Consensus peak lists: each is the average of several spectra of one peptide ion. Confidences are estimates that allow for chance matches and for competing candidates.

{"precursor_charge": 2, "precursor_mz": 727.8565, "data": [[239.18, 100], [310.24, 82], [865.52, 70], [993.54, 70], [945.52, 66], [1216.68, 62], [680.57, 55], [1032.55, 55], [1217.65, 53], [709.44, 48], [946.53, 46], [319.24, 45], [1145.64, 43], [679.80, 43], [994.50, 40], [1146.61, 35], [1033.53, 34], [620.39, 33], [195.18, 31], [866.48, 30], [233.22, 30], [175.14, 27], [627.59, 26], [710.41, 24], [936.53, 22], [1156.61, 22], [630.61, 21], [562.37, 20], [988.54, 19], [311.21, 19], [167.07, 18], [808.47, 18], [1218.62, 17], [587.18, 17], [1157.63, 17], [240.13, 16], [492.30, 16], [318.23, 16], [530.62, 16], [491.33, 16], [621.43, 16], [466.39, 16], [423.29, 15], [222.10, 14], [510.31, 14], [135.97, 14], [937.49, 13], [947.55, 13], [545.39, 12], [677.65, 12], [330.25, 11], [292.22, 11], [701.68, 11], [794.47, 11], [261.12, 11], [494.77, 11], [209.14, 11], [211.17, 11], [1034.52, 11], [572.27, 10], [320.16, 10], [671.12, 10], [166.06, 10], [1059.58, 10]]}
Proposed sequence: THALSPLDNAMER (prob. 0.99)
Share of listed intensity explained: 42% | Backbone bonds with an ion: 7 of 12 | Order not shown by the fragments: P6-D8, N9-E12
What each peak is: y1 175.14, a2 211.17, b2 239.18, b3-H2O 292.22, b3 310.24, b4 423.29, b5-H2O 492.30, b5 510.31, y5 620.39, y5 M+1 621.43, y12++ 677.65, y8 945.52, y8 M+1 946.53, y9 1032.55, y9 M+1 1033.53, y10 1145.64, y10 M+1 1146.61, y11 1216.68, y11 M+1 1217.65

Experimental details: The material is from Zea mays. Acquired with HCD fragmentation. Fragment masses are of low resolution, good to about 0.5 m/z.